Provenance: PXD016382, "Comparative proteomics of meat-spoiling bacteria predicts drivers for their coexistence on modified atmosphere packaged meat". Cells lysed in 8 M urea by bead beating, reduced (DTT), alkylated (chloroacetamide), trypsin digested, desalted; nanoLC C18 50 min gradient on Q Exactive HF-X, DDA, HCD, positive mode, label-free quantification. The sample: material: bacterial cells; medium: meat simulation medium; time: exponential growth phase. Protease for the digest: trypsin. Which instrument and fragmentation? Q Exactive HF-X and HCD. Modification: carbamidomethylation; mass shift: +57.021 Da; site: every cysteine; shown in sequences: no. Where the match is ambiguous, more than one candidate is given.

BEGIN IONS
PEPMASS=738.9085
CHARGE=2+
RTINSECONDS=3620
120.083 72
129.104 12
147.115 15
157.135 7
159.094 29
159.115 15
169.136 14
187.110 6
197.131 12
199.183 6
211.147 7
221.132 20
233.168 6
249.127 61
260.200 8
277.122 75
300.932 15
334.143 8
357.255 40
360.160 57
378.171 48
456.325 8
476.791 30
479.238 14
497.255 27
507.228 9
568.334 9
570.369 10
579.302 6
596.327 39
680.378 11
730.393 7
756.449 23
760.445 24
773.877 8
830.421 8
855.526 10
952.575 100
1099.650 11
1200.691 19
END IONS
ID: FETFPVWNVPLK
Confidence: 0.99
Elemental formula: C74H105N15O17; Theoretical neutral mass: 1475.7813 Da; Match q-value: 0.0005; From protein: DUF1846 domain-containing protein (BTBSAS_50129, A0A1D2LNM7); Location: 205-216; Taxon: Brochothrix thermosphacta; Neutral mass: 1475.802 Da; Order taken from the database: F1-E2
Ion assignments: y1 (147.115) | y2 (260.200) | y3 (357.255) | y4 (456.325) | y5 (570.369) | y6 (756.449) | y7 (855.526) | y8 (952.575) | y8 2+ (476.791) | y9 (1099.650) | y10 (1200.691) | b2 (277.122) | b3 (378.171) | y1-H2O (129.104) | b3-H2O (360.160) | b4-H2O (507.228) | a2 (249.127) | prec-NH3 2+ (730.393) | int(PV-CO) (169.136) | int(PV) (197.131) | int(PL) (211.147) | int(PVWN) (497.255) | int(PVWNV) (596.327) | immonium F (120.083) | immonium W (159.094)